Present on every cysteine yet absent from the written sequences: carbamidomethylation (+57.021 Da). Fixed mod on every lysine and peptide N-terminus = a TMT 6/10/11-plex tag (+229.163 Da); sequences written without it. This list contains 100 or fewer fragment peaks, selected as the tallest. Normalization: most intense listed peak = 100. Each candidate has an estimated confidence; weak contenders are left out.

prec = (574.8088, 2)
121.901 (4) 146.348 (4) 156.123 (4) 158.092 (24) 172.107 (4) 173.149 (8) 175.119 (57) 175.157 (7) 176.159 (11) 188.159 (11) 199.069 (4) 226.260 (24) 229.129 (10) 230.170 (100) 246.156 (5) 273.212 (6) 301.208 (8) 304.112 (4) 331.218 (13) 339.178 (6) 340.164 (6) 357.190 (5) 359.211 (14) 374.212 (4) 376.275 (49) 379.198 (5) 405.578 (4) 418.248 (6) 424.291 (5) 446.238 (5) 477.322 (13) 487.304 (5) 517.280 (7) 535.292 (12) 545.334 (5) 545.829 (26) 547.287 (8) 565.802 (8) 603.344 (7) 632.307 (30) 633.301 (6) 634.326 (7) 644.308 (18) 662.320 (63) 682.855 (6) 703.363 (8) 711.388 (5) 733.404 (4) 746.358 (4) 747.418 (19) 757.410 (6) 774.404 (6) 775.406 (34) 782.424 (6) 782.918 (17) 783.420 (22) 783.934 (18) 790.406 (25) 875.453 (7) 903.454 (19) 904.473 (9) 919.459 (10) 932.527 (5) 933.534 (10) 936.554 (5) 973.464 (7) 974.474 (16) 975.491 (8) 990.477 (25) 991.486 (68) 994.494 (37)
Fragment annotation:
175.119	y(1)
246.156	y(2)
374.212	y(3)
487.304	y(4)
703.363	y(6)
790.406	y(7)
359.211	b(1)
446.238	b(2)
662.320	b(4)
775.406	b(5)
903.454	b(6)
158.092	y(1)-NH3
229.129	y(2)-NH3
357.190	y(3)-NH3
644.308	b(4)-H2O
331.218	a(1)
418.248	a(2)
547.287	a(3)
634.326	a(4)
565.802	p-H2O^2
304.112	internal-SES
230.170	intact tag
Sequence: ESESLQAR 0.99
Monoisotopic mass: 1147.6036 Da
Precursor mass error: -0.5 ppm
Intensity explained: 43%
Bonds covered: 6 of 7
From protein: Centromere protein F (CENPF, P49454)
Protein positions: 2071-2078
Protein's organism: Homo sapiens
Neutral mass: 1147.603 Da
Order taken from the database: E3-S4

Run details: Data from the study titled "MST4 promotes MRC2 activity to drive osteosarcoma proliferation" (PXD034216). Organism: Homo sapiens. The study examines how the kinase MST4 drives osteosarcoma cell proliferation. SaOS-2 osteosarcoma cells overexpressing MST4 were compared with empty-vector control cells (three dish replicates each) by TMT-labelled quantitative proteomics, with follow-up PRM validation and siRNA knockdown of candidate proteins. Sample details: strain: SaOS-2; material: osteosarcoma cells; tmt mix: MST4 overexpression and empty vector control, three replicates each. The digesting enzyme was trypsin. Data were collected with HCD fragmentation on Orbitrap Fusion.